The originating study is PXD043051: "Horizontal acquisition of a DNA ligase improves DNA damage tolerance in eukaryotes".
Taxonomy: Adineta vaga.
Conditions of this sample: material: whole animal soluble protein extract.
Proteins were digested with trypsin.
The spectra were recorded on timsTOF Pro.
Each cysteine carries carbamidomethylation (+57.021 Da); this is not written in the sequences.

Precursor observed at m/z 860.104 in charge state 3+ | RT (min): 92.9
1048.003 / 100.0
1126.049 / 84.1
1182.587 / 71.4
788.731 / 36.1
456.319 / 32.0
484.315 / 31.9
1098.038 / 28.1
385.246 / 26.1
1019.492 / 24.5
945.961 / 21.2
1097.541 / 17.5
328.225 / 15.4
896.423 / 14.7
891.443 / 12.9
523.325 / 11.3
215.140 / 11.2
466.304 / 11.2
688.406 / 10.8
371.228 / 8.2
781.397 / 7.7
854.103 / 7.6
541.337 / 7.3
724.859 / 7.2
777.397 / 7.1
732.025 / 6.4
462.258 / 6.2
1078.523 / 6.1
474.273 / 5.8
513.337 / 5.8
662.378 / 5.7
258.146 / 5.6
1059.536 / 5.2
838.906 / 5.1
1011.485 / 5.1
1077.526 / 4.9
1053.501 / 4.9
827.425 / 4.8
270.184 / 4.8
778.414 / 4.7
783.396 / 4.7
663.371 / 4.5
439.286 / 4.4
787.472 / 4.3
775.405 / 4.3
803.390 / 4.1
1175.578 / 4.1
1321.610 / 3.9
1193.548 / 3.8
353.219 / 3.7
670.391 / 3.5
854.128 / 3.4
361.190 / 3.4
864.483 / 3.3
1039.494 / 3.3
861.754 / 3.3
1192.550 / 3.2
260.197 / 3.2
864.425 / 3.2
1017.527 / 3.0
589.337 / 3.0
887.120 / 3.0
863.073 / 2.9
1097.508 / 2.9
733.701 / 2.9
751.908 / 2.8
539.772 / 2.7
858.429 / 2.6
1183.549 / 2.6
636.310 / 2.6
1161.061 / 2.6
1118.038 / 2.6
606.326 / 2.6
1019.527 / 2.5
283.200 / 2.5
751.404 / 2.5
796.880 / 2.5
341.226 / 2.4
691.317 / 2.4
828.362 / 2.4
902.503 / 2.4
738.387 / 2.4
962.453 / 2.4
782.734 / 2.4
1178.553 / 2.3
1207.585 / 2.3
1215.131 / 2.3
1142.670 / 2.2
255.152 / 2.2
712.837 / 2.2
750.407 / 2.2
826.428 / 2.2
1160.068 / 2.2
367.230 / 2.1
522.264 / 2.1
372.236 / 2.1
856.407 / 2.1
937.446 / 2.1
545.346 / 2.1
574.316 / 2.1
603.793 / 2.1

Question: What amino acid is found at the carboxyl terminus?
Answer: K, lysine.

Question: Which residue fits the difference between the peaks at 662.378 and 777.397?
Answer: The two peaks differ by 115.019; this matches aspartate (D), residue mass 115.027.

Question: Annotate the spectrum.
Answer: 260.197: y2, 462.258: y4, 662.378: y6, 777.397: y7, 891.443: y8, 1077.526: y9, 1192.550: y10, 724.859: y12++, 781.397: y13++, 838.906: y14++, 896.423: y15++, 945.961: y16++, 1019.492: y17++, 1048.003: y18++, 1097.541: y19++, 1126.049: y20++, 1182.587: y21++, 788.731: y21+++, 826.428: y22+++, 215.140: b2, 328.225: b3, 385.246: b4, 484.315: b5, 541.337: b6, 688.406: b7, 787.472: b8, 902.503: b9, 1017.527: b10, 751.404: b14++, 1160.068: b21++, 937.446: y16-NH3++, 1039.494: y18-NH3++, 367.230: b4-H2O, 466.304: b5-H2O, 523.325: b6-H2O, 670.391: b7-H2O, 1207.585: b22-H2O++, 456.319: a5, 854.103: precursor-H2O+++, 270.184: internal LGV, 361.190: internal GVGF, 751.908: b14++ M+1, 1078.523: y9 M+1, 1098.038: y19++ M+1, 1193.548: y10 M+1

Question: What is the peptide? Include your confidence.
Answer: TLLGVGFVDDLKQDWNDTVSDIK (99%)